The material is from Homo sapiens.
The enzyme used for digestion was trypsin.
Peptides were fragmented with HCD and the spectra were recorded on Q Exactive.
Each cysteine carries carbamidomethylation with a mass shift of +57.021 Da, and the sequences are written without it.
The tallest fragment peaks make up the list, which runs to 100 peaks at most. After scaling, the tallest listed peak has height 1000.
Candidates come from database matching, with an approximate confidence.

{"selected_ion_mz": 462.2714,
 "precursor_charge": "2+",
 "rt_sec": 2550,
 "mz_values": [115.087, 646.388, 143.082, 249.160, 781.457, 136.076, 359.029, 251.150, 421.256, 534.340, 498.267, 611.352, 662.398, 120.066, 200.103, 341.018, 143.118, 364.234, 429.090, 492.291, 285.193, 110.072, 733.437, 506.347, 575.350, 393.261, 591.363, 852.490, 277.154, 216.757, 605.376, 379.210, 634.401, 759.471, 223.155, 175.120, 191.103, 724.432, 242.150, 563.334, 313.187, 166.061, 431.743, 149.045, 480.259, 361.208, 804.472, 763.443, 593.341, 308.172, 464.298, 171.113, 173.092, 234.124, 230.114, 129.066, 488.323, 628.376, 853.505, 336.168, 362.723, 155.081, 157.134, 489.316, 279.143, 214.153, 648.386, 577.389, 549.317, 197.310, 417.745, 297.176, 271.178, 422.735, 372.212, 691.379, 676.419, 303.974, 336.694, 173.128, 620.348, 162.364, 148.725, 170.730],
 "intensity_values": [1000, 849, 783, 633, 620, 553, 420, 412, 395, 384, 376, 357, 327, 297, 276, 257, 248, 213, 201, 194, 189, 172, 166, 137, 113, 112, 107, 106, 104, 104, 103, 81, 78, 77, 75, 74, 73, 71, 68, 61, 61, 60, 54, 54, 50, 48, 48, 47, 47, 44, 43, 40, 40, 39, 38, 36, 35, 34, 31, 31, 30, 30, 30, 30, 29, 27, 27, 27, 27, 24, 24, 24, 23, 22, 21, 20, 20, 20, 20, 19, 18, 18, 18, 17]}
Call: AAGIIHLGAT [0.99]
Molecular formula: C41H70N12O12; Calculated monoisotopic mass: 922.5236 Da; Intensity explained: 47%; Bond coverage: 9 of 9; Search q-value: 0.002; Species: Homo sapiens
Fragment annotation: 110.072 (immonium H); 115.087 (a2); 120.066 (y1); 143.082 (b2); 173.092 (y2-H2O); 191.103 (y2); 200.103 (b3); 230.114 (y3-H2O); 242.150 (int(AGI)); 285.193 (a4); 297.176 (y6-H2O++); 308.172 (int(HLG)); 313.187 (b4); 361.208 (y4); 362.723 (y7++); 364.234 (int(IIH)); 379.210 (int(HLGA)); 417.745 (y9-H2O++); 421.256 (int(GIIH)); 480.259 (y5-H2O); 498.267 (y5); 563.334 (b6); 593.341 (y6-H2O); 611.352 (y6); 676.419 (b7); 724.432 (y7); 733.437 (b8); 763.443 (y8-H2O); 781.457 (y8); 804.472 (b9); 852.490 (y9)